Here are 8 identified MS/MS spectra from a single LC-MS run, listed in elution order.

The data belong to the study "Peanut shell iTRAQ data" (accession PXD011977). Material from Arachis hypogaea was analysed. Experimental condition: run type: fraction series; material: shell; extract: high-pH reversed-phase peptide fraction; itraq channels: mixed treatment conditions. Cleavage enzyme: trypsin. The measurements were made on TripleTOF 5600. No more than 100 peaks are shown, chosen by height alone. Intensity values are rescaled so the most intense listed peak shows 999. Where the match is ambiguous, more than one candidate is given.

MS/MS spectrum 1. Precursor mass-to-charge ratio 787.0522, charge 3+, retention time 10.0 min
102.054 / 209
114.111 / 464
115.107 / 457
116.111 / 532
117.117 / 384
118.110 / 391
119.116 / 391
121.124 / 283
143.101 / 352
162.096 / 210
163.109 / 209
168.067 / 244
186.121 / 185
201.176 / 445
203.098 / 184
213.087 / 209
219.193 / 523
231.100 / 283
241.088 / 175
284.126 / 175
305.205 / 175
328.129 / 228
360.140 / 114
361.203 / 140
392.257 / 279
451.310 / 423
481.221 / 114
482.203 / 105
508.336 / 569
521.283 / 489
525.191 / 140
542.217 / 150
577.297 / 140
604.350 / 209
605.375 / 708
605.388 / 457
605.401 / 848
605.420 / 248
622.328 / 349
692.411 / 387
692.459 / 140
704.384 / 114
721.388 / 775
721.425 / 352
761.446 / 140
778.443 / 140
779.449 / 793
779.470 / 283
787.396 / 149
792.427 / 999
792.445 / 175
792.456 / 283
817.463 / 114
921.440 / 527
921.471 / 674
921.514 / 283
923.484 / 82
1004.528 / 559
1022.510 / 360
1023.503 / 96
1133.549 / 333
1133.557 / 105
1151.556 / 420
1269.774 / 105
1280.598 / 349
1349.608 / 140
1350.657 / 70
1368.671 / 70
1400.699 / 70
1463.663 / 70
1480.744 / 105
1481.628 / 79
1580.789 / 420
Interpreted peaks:
Imm-E	102.054
reporter ion	114.111
reporter ion	115.107
reporter ion	116.111
reporter ion	117.117
reporter ion	118.110
reporter ion	119.116
internal ET-CO	203.098
internal ET-H2O	213.087
internal ET	231.100
cleaved tag	305.205
internal ETE	360.140
y(1)+	451.310
y(2)+	508.336
b(2)+	521.283
y(3)+	605.388
b(3)+	622.328
y(4)+	692.411
b(4)+	721.388
y(5)-H2O+	761.446
y(5)+	779.449
b(5)+	792.445
b(6)+	921.471
b(7)-H2O+	1004.528
b(7)+	1022.510
b(7)+ isotope	1023.503
b(8)-H2O+	1133.557
b(8)+	1151.556
b(9)+	1280.598
b(10)-H2O+	1349.608
b(11)-H2O+	1463.663
b(12)+	1580.789
Plausible peptides:
* (itraq8)-SETVAETEESNVSSPGK(itraq8): 99%
Intensity explained: 53%
Bonds covered: 13 of 16
Protein: Low-temperature-induced 65 kDa protein (Ahy_A09g042483, A0A445BG34)
Position in protein: 610-626

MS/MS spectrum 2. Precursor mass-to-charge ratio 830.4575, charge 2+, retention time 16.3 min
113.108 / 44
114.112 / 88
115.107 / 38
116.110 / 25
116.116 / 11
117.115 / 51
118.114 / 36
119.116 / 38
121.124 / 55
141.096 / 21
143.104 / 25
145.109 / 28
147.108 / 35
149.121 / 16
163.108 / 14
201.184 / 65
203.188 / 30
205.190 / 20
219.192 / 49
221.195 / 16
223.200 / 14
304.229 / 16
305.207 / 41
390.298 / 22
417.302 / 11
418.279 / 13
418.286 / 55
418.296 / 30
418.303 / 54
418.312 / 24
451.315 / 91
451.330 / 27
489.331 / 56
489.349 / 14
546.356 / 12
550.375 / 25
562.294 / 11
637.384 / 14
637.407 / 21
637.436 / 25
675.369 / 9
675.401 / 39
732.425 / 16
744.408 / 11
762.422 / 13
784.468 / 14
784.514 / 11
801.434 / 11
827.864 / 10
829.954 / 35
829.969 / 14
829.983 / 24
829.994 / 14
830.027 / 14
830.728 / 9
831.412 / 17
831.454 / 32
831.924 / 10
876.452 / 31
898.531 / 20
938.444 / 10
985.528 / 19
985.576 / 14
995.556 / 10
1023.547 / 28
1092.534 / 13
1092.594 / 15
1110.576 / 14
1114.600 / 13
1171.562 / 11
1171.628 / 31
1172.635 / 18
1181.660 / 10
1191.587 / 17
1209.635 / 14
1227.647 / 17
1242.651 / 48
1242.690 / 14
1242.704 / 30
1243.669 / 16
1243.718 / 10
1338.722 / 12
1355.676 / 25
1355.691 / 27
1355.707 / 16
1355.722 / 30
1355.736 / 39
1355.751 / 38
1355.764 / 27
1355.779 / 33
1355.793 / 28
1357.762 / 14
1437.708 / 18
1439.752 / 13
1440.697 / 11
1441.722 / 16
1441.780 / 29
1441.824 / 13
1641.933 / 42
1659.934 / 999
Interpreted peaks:
reporter ion	113.108
reporter ion	114.112
reporter ion	115.107
reporter ion	116.110
reporter ion	116.116
reporter ion	117.115
reporter ion	118.114
reporter ion	119.116
cleaved tag	305.207
a(1)+	390.298
b(1)+	418.296
y(1)+	451.315
b(2)+	489.331
b(3)+	546.356
y(2)+	550.375
y(3)+	637.407
b(4)+	675.401
b(5)-H2O+	744.408
b(5)+	762.422
y(4)+	784.468
b(6)+	876.452
y(5)+	898.531
y(6)+	985.576
b(7)+	1023.547
b(8)-H2O+	1092.534
b(8)+	1110.576
y(7)+	1114.600
y(8)+	1171.628
y(8)+ isotope	1172.635
b(9)-H2O+	1191.587
b(9)+	1209.635
y(9)+	1242.651
y(9)+ isotope	1243.669
prec+	1659.934
Plausible peptides:
* (itraq8)-IAGESNFSVK(itraq8): 99%
Intensity explained: 58%
Bonds covered: 9 of 9
Protein: Probable bifunctional methylthioribulose-1-phosphate dehydratase/enolase-phosphatase E1 (Ahy_A08g040279, A0A445BZD9)
Position in protein: 259-268

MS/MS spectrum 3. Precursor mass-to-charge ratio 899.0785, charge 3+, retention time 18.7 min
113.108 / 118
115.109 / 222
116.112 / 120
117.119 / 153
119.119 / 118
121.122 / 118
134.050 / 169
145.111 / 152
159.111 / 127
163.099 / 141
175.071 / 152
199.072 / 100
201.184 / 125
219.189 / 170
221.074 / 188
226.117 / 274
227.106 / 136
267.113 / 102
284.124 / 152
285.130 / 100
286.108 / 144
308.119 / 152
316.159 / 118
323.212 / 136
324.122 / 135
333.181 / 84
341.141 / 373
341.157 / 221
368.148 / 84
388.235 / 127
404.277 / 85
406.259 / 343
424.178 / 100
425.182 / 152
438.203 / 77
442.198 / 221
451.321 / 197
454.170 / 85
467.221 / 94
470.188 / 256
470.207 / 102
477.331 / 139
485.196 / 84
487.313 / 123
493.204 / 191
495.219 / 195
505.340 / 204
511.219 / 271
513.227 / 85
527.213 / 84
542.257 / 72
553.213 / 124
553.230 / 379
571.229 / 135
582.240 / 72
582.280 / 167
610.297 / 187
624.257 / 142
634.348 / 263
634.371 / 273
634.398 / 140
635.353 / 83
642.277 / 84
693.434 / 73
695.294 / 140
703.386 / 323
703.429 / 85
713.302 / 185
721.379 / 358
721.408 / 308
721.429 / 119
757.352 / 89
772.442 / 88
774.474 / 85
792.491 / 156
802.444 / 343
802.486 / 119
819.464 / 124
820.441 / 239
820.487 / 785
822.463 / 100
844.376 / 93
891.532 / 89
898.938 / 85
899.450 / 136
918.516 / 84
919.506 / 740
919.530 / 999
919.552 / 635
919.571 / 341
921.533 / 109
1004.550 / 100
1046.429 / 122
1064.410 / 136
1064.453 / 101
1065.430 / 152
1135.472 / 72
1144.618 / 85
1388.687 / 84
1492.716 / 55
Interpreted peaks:
reporter ion	113.108
reporter ion	115.109
reporter ion	116.112
reporter ion	117.119
reporter ion	119.119
reporter ion	121.122
y(1)+	134.050
y(2)+	221.074
internal PEG	284.124
y(3)+	308.119
internal PQD	341.141
b(1)+	406.259
internal PEGGT	442.198
internal PQDE	470.188
a(2)+	477.331
b(2)-H2O+	487.313
b(2)+	505.340
internal PQDET	571.229
b(3)+	634.371
internal PQDETA	642.277
b(4)-H2O+	703.386
b(4)+	721.408
b(5)-H2O+	802.444
b(5)+	820.487
b(6)+	919.530
y(11)-H2O+	1046.429
y(11)+	1064.453
y(12)+	1135.472
b(8)+	1144.618
b(10)+	1388.687
Plausible peptides:
* (itraq8)-TVESVVPQDETAAPEGGTSVESSD: 99%
Intensity explained: 39%
Bonds covered: 13 of 23
Protein: VPS9 domain-containing protein (Ahy_A07g033611, A0A445C9P4)
Position in protein: 455-478

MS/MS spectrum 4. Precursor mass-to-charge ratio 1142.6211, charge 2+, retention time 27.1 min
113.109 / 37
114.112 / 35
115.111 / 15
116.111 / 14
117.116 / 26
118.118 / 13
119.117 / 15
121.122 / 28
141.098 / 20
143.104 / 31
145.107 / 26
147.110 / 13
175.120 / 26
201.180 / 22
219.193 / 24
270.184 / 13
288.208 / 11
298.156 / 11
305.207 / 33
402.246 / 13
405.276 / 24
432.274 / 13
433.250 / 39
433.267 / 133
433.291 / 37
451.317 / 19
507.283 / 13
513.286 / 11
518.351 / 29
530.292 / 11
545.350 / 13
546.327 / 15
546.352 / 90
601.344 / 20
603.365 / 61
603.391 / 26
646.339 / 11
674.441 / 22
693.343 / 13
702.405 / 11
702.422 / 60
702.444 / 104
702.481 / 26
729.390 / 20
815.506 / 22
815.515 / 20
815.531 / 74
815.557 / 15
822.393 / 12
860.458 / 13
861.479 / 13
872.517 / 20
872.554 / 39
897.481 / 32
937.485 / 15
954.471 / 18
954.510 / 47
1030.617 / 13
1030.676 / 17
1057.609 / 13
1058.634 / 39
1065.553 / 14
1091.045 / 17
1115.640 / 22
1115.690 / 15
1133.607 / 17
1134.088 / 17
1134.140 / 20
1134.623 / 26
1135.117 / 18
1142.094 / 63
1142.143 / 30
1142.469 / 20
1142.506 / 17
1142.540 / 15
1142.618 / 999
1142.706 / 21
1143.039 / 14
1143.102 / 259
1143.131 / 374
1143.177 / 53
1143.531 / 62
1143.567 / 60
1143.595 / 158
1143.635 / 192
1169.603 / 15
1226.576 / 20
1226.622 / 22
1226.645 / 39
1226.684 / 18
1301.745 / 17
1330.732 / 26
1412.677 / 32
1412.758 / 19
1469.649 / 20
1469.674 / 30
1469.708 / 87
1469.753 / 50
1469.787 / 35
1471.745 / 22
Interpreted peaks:
reporter ion	113.109
reporter ion	114.112
reporter ion	115.111
reporter ion	116.111
reporter ion	117.116
reporter ion	118.118
reporter ion	119.117
reporter ion	121.122
y(1)+	175.120
internal IGV	270.184
y(2)+	288.208
cleaved tag	305.207
y(3)+	402.246
a(1)+	405.276
b(1)+	433.267
y(4)-NH3+	513.286
a(2)+	518.351
y(4)+	530.292
b(2)+	546.352
y(5)+	601.344
b(3)+	603.365
a(4)+	674.441
b(4)+	702.444
y(6)+	729.390
b(5)+	815.531
b(6)+	872.554
y(8)+	897.481
y(9)-NH3+	937.485
y(9)+	954.510
b(7)+	1058.634
y(10)-NH3+	1065.553
b(8)+	1115.640
prec-H2O++	1133.607
prec-NH3++	1134.088
prec++	1142.618
prec++ isotope	1143.102
y(11)+	1169.603
y(12)+	1226.622
b(10)+	1330.732
y(13)+	1412.677
y(14)+	1469.708
Plausible peptides:
* (itraq8)-QIGVIGWGSQGPAQAQNLR: 99%
Intensity explained: 55%
Bonds covered: 16 of 18

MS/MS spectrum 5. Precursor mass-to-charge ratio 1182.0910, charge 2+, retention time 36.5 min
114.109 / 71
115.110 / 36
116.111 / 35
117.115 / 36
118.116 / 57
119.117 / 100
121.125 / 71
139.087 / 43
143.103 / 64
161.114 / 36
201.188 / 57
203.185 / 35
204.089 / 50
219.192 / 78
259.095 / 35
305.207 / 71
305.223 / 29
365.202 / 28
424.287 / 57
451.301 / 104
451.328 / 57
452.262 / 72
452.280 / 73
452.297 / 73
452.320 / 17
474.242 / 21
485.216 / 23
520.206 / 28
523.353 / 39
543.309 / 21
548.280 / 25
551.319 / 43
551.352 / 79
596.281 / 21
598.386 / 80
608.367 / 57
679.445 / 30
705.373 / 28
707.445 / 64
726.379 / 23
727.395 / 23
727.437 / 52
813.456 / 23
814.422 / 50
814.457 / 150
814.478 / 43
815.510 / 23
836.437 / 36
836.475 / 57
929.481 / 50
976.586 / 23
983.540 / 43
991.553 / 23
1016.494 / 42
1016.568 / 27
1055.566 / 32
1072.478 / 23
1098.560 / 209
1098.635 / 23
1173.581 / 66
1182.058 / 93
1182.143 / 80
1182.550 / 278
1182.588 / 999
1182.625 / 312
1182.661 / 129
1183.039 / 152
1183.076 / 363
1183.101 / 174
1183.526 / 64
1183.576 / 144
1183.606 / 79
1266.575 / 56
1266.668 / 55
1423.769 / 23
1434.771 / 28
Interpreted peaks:
reporter ion	114.109
reporter ion	115.110
reporter ion	116.111
reporter ion	117.115
reporter ion	118.116
reporter ion	119.117
cleaved tag	305.207
a(1)+	424.287
y(1)+	451.328
b(1)+	452.280
a(2)+	523.353
b(2)+	551.352
y(2)+	598.386
b(3)+	608.367
a(4)+	679.445
b(4)+	707.445
y(3)+	727.437
y(4)+	814.457
b(5)+	836.475
b(6)+	983.540
b(7)+	1098.560
prec-NH3++	1173.581
Plausible peptides:
* (itraq8)-FVGVEFDSYSNSEFK(itraq8): 99%
Intensity explained: 25%
Bonds covered: 11 of 14

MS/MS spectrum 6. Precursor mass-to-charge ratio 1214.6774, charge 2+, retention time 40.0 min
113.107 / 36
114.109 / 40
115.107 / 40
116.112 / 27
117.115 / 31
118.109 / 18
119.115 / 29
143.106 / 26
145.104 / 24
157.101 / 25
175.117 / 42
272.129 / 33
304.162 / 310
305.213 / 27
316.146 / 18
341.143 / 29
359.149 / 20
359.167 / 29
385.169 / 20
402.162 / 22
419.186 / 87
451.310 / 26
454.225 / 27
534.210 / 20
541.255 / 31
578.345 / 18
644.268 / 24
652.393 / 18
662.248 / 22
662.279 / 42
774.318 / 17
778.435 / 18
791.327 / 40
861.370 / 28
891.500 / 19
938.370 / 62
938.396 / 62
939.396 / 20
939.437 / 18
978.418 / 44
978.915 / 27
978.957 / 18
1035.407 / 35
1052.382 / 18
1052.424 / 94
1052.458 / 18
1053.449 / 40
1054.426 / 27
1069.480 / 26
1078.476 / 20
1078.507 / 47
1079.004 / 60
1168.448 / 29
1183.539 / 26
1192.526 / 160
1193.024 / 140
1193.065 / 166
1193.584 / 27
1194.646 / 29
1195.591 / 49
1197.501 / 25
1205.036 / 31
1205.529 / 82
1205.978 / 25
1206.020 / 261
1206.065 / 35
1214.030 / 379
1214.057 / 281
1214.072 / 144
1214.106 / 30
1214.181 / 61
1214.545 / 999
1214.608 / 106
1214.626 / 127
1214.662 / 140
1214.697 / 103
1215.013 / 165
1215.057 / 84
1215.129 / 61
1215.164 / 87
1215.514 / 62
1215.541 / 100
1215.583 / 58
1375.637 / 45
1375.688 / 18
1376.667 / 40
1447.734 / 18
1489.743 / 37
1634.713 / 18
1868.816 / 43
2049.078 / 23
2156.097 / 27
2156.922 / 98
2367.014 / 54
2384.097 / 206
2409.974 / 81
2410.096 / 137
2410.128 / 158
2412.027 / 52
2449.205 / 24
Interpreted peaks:
reporter ion	113.107
reporter ion	114.109
reporter ion	115.107
reporter ion	116.112
reporter ion	117.115
reporter ion	118.109
reporter ion	119.115
cleaved tag	305.213
y(1)+	451.310
b(3)+	578.345
y(3)+	652.393
b(5)+	778.435
b(6)+	891.500
prec++	1214.662
Plausible peptides:
* (itraq8)-TTAAELATIQEELTNSK(itraq8): 90%
Intensity explained: 7%
Bonds covered: 5 of 16

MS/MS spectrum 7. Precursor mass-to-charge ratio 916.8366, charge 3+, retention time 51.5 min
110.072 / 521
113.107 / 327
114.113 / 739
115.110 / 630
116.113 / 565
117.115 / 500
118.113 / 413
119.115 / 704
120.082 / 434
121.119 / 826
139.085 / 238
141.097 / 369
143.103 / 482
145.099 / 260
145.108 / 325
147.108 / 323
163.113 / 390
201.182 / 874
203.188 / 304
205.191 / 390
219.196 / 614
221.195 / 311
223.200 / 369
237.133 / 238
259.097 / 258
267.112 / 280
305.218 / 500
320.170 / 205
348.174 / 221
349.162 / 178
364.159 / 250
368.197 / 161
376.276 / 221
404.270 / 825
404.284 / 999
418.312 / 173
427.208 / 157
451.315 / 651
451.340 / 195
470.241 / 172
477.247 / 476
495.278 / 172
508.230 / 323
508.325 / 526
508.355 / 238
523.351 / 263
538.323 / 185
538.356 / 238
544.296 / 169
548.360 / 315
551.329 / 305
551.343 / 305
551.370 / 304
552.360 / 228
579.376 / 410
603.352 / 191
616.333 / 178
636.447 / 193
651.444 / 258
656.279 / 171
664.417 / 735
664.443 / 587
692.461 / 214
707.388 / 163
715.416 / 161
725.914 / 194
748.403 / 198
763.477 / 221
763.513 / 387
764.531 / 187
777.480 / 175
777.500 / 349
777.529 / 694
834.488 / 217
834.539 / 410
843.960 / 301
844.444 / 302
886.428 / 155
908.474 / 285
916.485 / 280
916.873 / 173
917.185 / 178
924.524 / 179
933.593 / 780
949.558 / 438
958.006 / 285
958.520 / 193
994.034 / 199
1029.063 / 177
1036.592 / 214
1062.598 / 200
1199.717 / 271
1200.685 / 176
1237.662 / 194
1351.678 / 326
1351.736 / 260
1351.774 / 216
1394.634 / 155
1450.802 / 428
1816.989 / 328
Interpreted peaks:
Imm-H	110.072
reporter ion	113.107
reporter ion	114.113
reporter ion	115.110
reporter ion	116.113
reporter ion	117.115
reporter ion	118.113
reporter ion	119.115
reporter ion	121.119
cleaved tag	305.218
a(1)+	376.276
b(1)+	404.284
y(1)+	451.315
y(2)+	508.325
a(2)+	523.351
b(2)+	551.343
y(3)+	579.376
a(3)+	636.447
b(3)+	664.443
y(4)+	692.461
y(5)+	763.513
b(4)+	777.529
b(5)+	834.539
b(14)++	843.960
b(15)++	908.474
y(7)+	933.593
b(6)+	949.558
b(16)++	958.006
b(16)++ isotope	958.520
b(18)++	1029.063
b(7)+	1036.592
y(9)+	1199.717
b(10)+	1237.662
b(11)+	1351.736
b(12)+	1450.802
Plausible peptides:
* (itraq8)-VFLIGDSSGGNVVHEVAALAGK(itraq8): 99%
Intensity explained: 46%
Bonds covered: 19 of 21

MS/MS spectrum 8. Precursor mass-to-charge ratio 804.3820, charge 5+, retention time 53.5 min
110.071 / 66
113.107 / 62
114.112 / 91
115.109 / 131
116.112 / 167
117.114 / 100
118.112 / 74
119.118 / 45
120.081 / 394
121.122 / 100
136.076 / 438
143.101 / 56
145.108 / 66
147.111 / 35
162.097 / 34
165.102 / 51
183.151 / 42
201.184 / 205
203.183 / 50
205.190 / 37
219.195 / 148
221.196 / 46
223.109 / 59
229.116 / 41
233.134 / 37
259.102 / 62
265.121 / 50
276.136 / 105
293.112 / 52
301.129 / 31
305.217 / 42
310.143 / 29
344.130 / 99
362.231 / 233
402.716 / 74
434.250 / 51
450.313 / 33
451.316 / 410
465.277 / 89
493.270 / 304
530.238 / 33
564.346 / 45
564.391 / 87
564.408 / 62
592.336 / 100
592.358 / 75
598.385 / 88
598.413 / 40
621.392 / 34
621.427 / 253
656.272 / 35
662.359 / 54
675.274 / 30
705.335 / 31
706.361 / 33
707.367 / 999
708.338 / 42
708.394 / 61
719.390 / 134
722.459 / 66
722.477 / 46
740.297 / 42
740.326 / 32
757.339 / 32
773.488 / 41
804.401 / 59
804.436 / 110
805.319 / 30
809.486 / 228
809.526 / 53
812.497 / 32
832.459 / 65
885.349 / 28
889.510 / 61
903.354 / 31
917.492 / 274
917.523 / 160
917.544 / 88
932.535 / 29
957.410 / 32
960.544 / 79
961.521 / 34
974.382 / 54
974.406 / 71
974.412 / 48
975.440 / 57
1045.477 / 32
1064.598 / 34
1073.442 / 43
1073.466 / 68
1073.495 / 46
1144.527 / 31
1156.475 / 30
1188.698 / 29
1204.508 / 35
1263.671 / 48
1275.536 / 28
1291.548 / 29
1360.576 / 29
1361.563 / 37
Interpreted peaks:
Imm-H	110.071
reporter ion	113.107
reporter ion	114.112
reporter ion	115.109
reporter ion	116.112
reporter ion	117.114
reporter ion	118.112
reporter ion	119.118
reporter ion	121.122
Imm-Y	136.076
internal YE-CO	265.121
internal FQ	276.136
internal YE	293.112
internal HY	301.129
cleaved tag	305.217
internal PMD	344.130
b(1)+	362.231
y(1)+	451.316
a(2)+	465.277
b(2)+	493.270
a(3)+	564.346
y(2)+	564.408
b(3)+	592.336
y(3)+	621.427
b(4)+	707.367
y(4)+	722.477
prec^5	804.401
y(5)+	809.486
a(6)+	889.510
b(6)+	917.492
b(7)+	1064.598
b(9)+	1263.671
Plausible peptides:
* (itraq8)-GMVDPLFQAPMDTGTHYAVMSSYEYLSTGLK(itraq8): 90%
Intensity explained: 55%
Bonds covered: 12 of 30